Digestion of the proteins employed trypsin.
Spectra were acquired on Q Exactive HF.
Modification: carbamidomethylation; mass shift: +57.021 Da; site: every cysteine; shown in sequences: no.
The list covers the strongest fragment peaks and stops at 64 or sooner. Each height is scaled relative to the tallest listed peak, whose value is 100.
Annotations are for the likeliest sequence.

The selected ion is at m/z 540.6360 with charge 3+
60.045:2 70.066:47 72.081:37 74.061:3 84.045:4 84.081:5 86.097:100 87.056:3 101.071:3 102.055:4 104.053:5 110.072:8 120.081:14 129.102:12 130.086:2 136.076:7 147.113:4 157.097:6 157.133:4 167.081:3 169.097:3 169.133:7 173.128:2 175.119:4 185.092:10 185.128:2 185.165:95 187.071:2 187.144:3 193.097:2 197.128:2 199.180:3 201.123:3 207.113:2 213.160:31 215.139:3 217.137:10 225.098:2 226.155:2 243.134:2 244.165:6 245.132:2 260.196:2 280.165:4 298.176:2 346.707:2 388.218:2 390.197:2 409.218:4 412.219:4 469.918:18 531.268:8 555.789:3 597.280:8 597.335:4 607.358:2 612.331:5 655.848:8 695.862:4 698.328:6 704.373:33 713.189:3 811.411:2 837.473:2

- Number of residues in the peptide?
  15 residues.

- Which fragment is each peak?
  y1 +R (175.119); y3 +SF (409.218); y5 +GM (597.280); y6 +T (698.328); y7 +L (811.411); y10++ +NGK (555.789); y11++ +L (612.331); y12++ +S (655.848); y13++ +P (704.373); y13+++ (469.918); b2 +VI (213.160); y13-NH3++ (695.862); b12-H2O++ (597.335); a2 (185.165); int PS-CO (157.097); int PS-H2O (167.081); int SL-CO (173.128); int PS (185.092); int LT-CO (187.144); int LT-H2O (197.128); int SL (201.123); int LT (215.139); int IPS-H2O (280.165); int IPS (298.176); int PSLN (412.219); immonium S (60.045); immonium P (70.066); immonium V (72.081); immonium T (74.061); immonium K-NH3 (84.081); immonium L/I (86.097); immonium N (87.056); immonium M (104.053); immonium F (120.081)

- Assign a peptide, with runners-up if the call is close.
  VIPSLNGKLTGMSFR (confident)